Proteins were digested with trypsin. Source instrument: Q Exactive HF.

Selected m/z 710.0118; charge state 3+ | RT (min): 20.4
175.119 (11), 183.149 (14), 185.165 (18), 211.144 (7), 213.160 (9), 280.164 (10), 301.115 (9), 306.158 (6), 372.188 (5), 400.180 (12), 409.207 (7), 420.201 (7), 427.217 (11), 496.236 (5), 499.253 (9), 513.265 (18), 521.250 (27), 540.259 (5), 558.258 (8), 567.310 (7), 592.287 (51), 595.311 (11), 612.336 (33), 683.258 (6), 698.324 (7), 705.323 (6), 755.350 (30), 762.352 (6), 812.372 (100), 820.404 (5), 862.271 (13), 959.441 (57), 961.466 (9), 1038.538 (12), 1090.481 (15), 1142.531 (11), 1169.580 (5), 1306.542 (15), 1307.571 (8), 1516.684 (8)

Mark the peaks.
y1 at 175.119; int(PL-CO) at 183.149; a2 at 185.165; int(PL) at 211.144; b2 at 213.160; int(DAN) at 301.115; y2 at 306.158; int(VDAN) at 400.180; y3 at 420.201; int(PLSE) at 427.217; b5-NH3 at 496.236; b5 at 513.265; y4 at 521.250; int(PLSEM) at 558.258; y5 at 592.287; b6-NH3 at 595.311; b6 at 612.336; int(PLSEMF) at 705.323; y6 at 755.350; y7 at 812.372; y8 at 959.441; b10 at 1038.538; y9 at 1090.481; b11 at 1169.580; y11 at 1306.542; y13 at 1516.684

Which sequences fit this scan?
IVDANVPLSEMFGYATNMR
Estimated confidence: firm, 99%